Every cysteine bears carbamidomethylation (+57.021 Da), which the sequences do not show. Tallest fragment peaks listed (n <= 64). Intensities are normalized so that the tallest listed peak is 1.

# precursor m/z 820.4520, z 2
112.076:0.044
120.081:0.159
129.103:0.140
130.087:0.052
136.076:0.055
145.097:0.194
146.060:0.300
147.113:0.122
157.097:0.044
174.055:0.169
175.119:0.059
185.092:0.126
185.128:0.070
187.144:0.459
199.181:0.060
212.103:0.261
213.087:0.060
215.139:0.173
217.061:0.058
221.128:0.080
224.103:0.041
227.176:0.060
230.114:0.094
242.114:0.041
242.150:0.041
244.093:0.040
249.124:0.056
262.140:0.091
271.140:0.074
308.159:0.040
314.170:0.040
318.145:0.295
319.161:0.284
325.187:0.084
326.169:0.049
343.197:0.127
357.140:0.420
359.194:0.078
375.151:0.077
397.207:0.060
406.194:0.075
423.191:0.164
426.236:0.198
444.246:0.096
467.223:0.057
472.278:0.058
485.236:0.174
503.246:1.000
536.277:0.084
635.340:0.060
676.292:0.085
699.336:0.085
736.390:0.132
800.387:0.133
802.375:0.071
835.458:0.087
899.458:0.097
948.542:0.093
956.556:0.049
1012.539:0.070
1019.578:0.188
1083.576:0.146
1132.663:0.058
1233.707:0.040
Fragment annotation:
m/z 129.103: y_1-H2O
m/z 130.087: y_1-NH3
m/z 136.076: immonium Y
m/z 147.113: y_1
m/z 187.144: a_2
m/z 215.139: b_2
m/z 325.187: b_3-H2O
m/z 326.169: b_3-NH3
m/z 343.197: b_3
m/z 359.194: y_3-CH4SO
m/z 423.191: y_3
m/z 426.236: b_4-H2O
m/z 444.246: b_4
m/z 472.278: y_4-CH4SO
m/z 536.277: y_4
m/z 635.340: y_5-CH4SO
m/z 699.336: y_5
m/z 736.390: y_6-CH4SO
m/z 800.387: y_6
m/z 835.458: y_7-CH4SO
m/z 899.458: y_7
m/z 948.542: y_8-CH4SO
m/z 1012.539: y_8
m/z 1019.578: y_9-CH4SO
m/z 1083.576: y_9
m/z 1132.663: y_10-CH4SO
m/z 1233.707: y_11-CH4SO
Candidate sequences:
- TIQTIALVTYLM(+15.99)EK (0.99)
Mods: oxidation on M12
Elemental formula: C74H126N16O23S
Monoisotopic mass: 1638.8902 Da
Error: -0.5 ppm
Matched intensity: 39%
Order taken from the database: T1-I2, M12-E13

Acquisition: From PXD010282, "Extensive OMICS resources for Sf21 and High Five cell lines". Species in the dataset: Spodoptera frugiperda and Trichoplusia ni. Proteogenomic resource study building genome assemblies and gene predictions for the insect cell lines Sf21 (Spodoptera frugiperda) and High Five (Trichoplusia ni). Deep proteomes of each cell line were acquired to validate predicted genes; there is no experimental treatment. The sample: strain: Sf21; material: cells; extract: tryptic peptides, high pH reversed-phase prefractionated; method: MaxQuant Andromeda peak list, HCD FTMS. Enzyme: trypsin. Where isotope peaks gave a fragment's charge, it was converted to its singly charged m/z.